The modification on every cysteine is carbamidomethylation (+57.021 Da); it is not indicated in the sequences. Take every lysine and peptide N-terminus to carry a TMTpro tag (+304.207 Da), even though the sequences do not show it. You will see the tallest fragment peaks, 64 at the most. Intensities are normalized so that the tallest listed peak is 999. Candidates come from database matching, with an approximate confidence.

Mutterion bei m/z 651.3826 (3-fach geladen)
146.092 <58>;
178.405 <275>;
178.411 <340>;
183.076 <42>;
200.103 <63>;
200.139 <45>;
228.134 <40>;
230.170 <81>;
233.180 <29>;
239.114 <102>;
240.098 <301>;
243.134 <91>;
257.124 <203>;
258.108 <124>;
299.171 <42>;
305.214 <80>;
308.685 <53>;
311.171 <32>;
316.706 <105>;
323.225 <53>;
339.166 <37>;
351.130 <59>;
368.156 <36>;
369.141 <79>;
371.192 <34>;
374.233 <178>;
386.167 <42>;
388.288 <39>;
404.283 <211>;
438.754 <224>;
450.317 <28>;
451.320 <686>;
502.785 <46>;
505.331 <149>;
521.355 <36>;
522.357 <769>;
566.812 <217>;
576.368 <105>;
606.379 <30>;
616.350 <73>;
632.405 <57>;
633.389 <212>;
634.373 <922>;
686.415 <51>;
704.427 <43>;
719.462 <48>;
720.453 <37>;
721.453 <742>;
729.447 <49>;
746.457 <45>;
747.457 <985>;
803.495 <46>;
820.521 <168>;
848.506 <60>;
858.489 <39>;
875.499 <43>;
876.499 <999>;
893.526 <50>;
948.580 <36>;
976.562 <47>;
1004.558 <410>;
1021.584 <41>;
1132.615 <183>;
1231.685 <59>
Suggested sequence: VTELEQQVAQAK
Confidence: 99%
Calculated mass: 1951.1235 Da | Error: +1.2 ppm | Protein: SH3 domain-binding protein 5-like (SH3BP5L, Q7L8J4) | Organism: Homo sapiens | Precursor neutral mass: 1951.126 Da | Order not fixed by the main ion series: A9-Q10
Marked peaks: 876.499 -> b(5), 747.457 -> b(4), 634.373 -> b(3), 522.357 -> y(2), 721.453 -> y(4), 451.320 -> y(1), 1004.558 -> b(6), 240.098 -> EQ-H2O internal, 633.389 -> y(3)-NH3, 404.283 -> b(1), 257.124 -> QQ internal, 1132.615 -> b(7), 820.521 -> y(5), 505.331 -> b(2), 258.108 -> EQ internal, 243.134 -> EL internal, 305.214 -> tag ion, 200.103 -> AQ internal, 848.506 -> a(5), 1231.685 -> b(8), 632.405 -> y(3)-H2O, 729.447 -> b(4)-H2O, 719.462 -> a(4), 976.562 -> a(6), 803.495 -> y(5)-NH3, 200.139 -> QV-CO internal, 704.427 -> y(4)-NH3, 299.171 -> QVA internal, 386.167 -> EQQ internal, 228.134 -> QV internal, 858.489 -> b(5)-H2O, 948.580 -> y(6), 368.156 -> EQQ-H2O internal, 371.192 -> LEQ internal, 606.379 -> a(3)

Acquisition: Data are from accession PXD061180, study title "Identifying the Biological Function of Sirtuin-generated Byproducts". The sample was taken from Homo sapiens. Sample conditions: strain: HCT116; material: cell lysate; extract: soluble fraction after 48-58 °C heat gradient; multiplexed treatments: water control, O-acetyl-ADP-ribose, ADP-ribose, nicotinamide, NAD, AMP (1 mM each). Proteins were proteolysed with trypsin. The mass spectrometer used was Orbitrap Fusion Lumos, with HCD as the fragmentation method.